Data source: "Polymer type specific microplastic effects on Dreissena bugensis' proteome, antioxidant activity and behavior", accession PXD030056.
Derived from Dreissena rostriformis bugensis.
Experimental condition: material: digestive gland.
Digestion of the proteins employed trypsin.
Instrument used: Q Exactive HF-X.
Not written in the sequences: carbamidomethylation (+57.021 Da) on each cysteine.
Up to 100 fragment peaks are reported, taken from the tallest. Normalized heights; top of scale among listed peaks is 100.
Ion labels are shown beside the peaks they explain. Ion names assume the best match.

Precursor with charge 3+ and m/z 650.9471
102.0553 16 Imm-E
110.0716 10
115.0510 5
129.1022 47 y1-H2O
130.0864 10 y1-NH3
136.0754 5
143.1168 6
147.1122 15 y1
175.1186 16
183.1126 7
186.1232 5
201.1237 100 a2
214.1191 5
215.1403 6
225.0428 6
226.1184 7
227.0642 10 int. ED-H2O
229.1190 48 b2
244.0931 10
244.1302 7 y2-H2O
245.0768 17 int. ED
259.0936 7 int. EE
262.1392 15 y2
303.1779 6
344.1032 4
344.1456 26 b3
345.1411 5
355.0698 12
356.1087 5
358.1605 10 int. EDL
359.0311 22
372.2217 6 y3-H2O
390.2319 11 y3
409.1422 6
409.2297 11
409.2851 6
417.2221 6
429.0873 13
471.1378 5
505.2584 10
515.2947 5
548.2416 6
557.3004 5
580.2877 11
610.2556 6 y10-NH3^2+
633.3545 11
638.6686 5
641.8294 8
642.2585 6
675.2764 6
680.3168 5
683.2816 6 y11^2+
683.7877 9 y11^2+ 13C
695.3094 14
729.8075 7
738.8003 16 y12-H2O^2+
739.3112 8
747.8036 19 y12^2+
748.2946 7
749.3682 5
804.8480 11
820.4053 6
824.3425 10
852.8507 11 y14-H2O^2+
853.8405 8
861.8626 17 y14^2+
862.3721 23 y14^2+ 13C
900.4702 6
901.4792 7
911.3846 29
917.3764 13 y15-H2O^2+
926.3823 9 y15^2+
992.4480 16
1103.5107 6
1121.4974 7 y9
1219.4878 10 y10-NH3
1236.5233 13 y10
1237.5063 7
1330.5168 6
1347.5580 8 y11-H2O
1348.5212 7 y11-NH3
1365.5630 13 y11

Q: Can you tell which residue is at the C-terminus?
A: It is lysine (K).

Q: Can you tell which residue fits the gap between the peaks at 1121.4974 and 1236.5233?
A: It works out to 115.0259, which fits aspartate (D) (residue mass 115.0269).

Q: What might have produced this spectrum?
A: VEDLEEDDDEDKEKDK 99%